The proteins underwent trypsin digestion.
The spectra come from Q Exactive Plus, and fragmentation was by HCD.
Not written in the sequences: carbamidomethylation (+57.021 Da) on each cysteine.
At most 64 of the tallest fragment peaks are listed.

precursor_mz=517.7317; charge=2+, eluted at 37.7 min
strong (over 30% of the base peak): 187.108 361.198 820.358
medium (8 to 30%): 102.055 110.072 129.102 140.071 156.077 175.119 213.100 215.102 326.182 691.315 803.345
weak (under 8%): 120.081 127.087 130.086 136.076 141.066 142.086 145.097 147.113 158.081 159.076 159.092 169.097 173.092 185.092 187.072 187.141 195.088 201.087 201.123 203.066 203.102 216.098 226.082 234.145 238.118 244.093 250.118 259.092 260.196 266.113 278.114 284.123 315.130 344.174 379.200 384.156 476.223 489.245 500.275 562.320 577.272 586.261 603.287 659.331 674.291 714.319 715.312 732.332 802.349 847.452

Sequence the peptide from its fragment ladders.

Precursor record: m/z 517.7317 | charge 2+ | neutral mass 1033.449 Da.

Reading from the C-terminal end, the y series starts at water plus a proton (19.018):
y1 175.119: +156.101 = R
y2 361.198: +186.079 = W
y3 476.223: +115.025 = D
y4 577.272: +101.049 = T
y5 691.315: +114.043 = N
y6 820.358: +129.043 = E
The last y ion falls 214.10 short of MH+, which corresponds to a gap that may be D + V (this step gives no order)

Sequence with mass gaps: {214.10}ENTDWR.

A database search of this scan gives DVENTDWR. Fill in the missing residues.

214.10 = DV (calculated 214.095)
Calculated mass 1033.446 Da; observed 1033.449 Da.

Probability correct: 99%
Matched peaks: 175.12 is y1 | 361.20 is y2 | 476.22 is y3 | 577.27 is y4 | 691.32 is y5 | 820.36 is y6 | 215.10 is b2 | 344.17 is y2-NH3 | 674.29 is y5-NH3 | 802.35 is y6-H2O | 187.11 is a2 | 216.10 is int NT | 226.08 is int EN-H2O | 244.09 is int EN | 102.06 is E immonium | 159.09 is W immonium